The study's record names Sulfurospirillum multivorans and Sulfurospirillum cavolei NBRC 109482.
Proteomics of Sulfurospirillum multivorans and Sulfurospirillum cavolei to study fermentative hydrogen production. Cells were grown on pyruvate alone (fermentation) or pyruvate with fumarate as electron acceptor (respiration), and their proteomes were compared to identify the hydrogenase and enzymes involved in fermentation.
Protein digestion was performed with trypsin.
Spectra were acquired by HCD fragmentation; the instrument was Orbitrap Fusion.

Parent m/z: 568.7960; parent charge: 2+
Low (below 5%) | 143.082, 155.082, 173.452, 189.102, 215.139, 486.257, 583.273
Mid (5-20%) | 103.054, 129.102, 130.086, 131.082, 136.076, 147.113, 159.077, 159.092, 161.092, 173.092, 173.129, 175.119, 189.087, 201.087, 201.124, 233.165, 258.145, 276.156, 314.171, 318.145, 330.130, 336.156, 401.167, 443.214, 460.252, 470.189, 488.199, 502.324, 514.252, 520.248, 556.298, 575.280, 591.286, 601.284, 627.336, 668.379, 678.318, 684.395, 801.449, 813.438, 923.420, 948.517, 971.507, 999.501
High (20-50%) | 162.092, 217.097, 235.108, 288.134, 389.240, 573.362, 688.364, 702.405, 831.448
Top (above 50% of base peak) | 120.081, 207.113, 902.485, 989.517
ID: FSAEEALLEK
Posterior probability: 99%
PTMs: none; Precursor mass error: +1.2 ppm; Share of listed intensity explained: 71%; Backbone bonds with an ion: 9 of 9; Protein match: Dynamin-like domain-containing protein (SMUL_0553, A0AA86DXA7); Protein positions: 741-750; Organism: Sulfurospirillum multivorans; Observed mass: 1135.577 Da; Residues whose order the peaks leave open: none
Peak annotations:
y8	902.49
a2	207.11
y9	989.52
F immonium	120.08
y7	831.45
b2	235.11
y6	702.41
b2-H2O	217.10
y3	389.24
y5	573.36
b3-H2O	288.13
y1-H2O	129.10
y4	502.32
y1	147.11
int. AE	201.09
y2	276.16
int. AEE	330.13
y2-H2O	258.15
int. AEEA	401.17
int. SA	159.08
y7-H2O	813.44
int. AE-CO	173.09
y9-H2O	971.51
int. SA-CO	131.08
y1-NH3	130.09
int. EAL	314.17
int. EEAL	443.21
y6-H2O	684.40
y9-H2O^2+	486.26